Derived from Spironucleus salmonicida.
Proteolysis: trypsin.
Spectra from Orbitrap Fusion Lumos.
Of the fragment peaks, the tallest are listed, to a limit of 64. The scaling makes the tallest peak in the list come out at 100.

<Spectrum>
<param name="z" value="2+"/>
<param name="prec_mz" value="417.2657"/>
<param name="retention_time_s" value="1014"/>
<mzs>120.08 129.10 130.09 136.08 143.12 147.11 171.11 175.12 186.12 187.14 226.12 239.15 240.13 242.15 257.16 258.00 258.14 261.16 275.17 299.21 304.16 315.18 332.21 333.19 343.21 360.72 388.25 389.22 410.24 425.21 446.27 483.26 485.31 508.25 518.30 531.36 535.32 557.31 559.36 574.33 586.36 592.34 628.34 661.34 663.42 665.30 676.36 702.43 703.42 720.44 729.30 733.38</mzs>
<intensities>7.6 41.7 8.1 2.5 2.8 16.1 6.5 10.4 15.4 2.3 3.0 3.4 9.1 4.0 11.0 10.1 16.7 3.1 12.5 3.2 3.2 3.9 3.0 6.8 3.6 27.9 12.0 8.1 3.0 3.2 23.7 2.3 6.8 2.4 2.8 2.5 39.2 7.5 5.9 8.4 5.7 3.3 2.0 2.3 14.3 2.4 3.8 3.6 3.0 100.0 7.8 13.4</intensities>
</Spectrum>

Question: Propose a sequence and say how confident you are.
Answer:
1) IGKFIQK (0.99)

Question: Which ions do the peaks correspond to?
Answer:
120.08  imm. F
129.10  y1-H2O
130.09  y1-NH3
143.12  a2
147.11  y1
171.11  b2
186.12  int. GK
242.15  int. IQ
257.16  y2-H2O
258.14  y2-NH3
261.16  int. FI
275.17  y2
299.21  b3
332.21  y5^2
333.19  int. GKF
360.72  y6^2
388.25  y3
389.22  int. FIQ
446.27  b4
518.30  y4-NH3
531.36  a5
535.32  y4
559.36  b5
663.42  y5
703.42  y6-NH3
720.44  y6

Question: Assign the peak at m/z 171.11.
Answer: That peak, m/z 171.11, is b2: the first 2 residues (IG), charge 1+.